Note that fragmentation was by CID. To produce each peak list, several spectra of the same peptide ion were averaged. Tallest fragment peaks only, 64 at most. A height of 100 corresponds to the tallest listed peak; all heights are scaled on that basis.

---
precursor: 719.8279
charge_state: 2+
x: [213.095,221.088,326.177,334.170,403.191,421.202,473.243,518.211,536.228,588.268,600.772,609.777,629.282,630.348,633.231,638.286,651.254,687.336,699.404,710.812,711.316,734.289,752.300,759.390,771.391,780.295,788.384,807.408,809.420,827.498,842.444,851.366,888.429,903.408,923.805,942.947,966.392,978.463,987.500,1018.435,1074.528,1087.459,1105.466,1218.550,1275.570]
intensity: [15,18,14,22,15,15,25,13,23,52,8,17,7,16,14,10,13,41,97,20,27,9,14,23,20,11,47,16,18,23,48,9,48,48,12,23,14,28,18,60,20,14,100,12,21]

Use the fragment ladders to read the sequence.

The neutral mass of the precursor (m/z 719.8279, 2+) is 1437.641 Da.

y series read C-terminus first; origin at water plus a proton (19.018):
y2 213.095: +194.077 = a gap (could be G + H, in either order)
y3 326.177: +113.082 = L/I
y4 473.243: +147.066 = F
y5 588.268: +115.025 = D
y6 687.336: +99.068 = V
y7 788.384: +101.048 = T
y8 903.408: +115.024 = D
y9 1018.435: +115.027 = D
y10 1105.466: +87.031 = S
y11 1218.550: +113.084 = L/I
y12 1275.570: +57.020 = G
Subtracting the last y ion from MH+: 163.08 = Y

b series, read from the N-terminus, beginning at a proton (1.007):
b2 221.088: +220.081 = a gap (could be G + Y, in either order)
b3 334.170: +113.082 = L/I
b4 421.202: +87.032 = S
b5 536.228: +115.026 = D
b6 651.254: +115.026 = D
b7 752.300: +101.046 = T
b8 851.366: +99.066 = V
b9 966.392: +115.026 = D

Together the steps give YGLSDDTVDFL[gap 194.077], with each open stretch written as its mass. L = Leu or Ile.

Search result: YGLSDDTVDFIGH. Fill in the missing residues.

GH accounts for the 194.077 gap (calc. 194.080).
The peptide's calculated mass is 1437.641 Da.

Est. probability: 99%
Fragment matches: 213.095 y2, 326.177 y3, 473.243 y4, 588.268 y5, 687.336 y6, 788.384 y7, 903.408 y8, 1018.435 y9, 1105.466 y10, 1218.550 y11, 609.777 y11^2+, 1275.570 y12, 638.286 y12^2+, 221.088 b2, 334.170 b3, 421.202 b4, 536.228 b5, 651.254 b6, 752.300 b7, 851.366 b8, 966.392 b9, 1087.459 y10-H2O, 600.772 y11-H2O^2+, 629.282 y12-H2O^2+, 403.191 b4-H2O, 518.211 b5-H2O, 734.289 b7-H2O, 710.812 precursor-H2O^2+, 711.316 precursor-H2O^2+ 13C